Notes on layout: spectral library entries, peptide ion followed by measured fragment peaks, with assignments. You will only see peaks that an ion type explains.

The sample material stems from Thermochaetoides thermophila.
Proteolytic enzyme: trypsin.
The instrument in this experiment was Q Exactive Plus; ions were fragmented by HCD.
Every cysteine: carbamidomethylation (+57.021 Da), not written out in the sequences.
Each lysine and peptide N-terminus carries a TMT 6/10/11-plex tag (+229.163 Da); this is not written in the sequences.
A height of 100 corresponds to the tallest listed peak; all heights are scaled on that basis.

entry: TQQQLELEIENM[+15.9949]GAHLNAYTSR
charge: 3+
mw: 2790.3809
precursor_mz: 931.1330
masses: [957.519,1199.643,715.393,711.340,824.424,961.484,1089.541,828.477,1070.603,230.169,909.799,243.133,110.071,1312.729,587.335,1286.623,1415.662,1032.524,481.245,597.298,459.274,925.461,1441.774,175.119,1350.619]
heights: [100,65,58,57,56,47,45,36,34,26,24,23,21,21,20,19,19,17,16,15,13,12,11,11,11]
label: ["b6","b8","b4","y6","y7","y8","y10","b5","b7","whole tag","precursor-CH4SO(3+)","internal LE","H immonium","b9","b3","y12-CH4SO","y13-CH4SO","y9","y8(2+)","y5","b2","precursor-NH3(3+)","b10","y1","y12"]
Reliability: very strong, 99%

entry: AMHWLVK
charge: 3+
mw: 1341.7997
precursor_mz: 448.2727
masses: [159.091,569.305,475.343,432.246,588.427,376.274,541.310,110.071,301.206,378.195,230.170,285.156,404.251,774.506,434.737,273.211,755.383]
heights: [100,90,74,60,53,44,28,24,19,16,13,12,9,9,4,3,3]
label: ["W immonium","b3","y2","b2","y3","y1","a3","H immonium","b1","b4(2+)","whole tag","b3(2+)","a2","y4","b5(2+)","a1","b4"]
Reliability: very strong, 99%

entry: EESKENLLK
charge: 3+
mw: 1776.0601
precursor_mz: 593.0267
masses: [376.275,230.170,489.359,587.354,588.320,645.418,701.404,531.296,644.853,709.938,716.488,488.254]
heights: [100,94,93,45,26,26,25,23,20,17,16,15]
label: ["y1","whole tag","y2","precursor-NH3(3+)","b6(2+)","y7(2+)","b8(2+)","b5(2+)","b7(2+)","y8(2+)","y4","b2"]
Reliability: very strong, 99%

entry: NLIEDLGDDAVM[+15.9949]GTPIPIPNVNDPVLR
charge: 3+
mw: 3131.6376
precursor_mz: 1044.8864
masses: [1233.691,1023.555,484.322,814.449,1443.827,1285.644,183.149,1214.606,1384.712,927.534,570.379,512.281,699.421,205.063,1099.579,211.143,457.296,713.392,984.553,306.111,212.102,812.459,926.506,540.240,288.082,230.170,344.212,175.118,288.100,401.164,1531.745,1006.530]
heights: [100,85,80,55,54,43,37,35,32,31,29,26,21,17,15,15,11,10,8,8,8,7,7,7,7,6,6,6,5,5,5,5]
label: ["y11","y9","y4","b5","y13","b10","internal PI-CO","b9","b11","b6","b3","y9(2+)","b4","internal M[+15.9949]G","b8","internal PI","b2","y6","b7","internal M[+15.9949]GT","internal PN","y7","y8","internal PNVND","internal GDD","whole tag","b1","y1","internal M[+15.9949]GT-H2O","internal DLGD","b12","y9-NH3"]
Reliability: very strong, 99%

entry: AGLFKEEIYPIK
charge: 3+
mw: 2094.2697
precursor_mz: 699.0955
masses: [586.412,617.365,755.439,673.907,230.170,749.475,376.275,552.844,898.043,862.559,301.207,693.096,991.606,471.313,860.514,489.359,812.987,488.322]
heights: [100,94,67,66,61,46,45,23,16,14,13,11,11,10,10,9,9,9]
label: ["y3","b7(2+)","b9(2+)","b8(2+)","whole tag","y4","y1","b6(2+)","y11(2+)","y5","b1","precursor-H2O(3+)","y6","b3","b11(2+)","y2","y9(2+)","b5(2+)"]
Reliability: very strong, 99%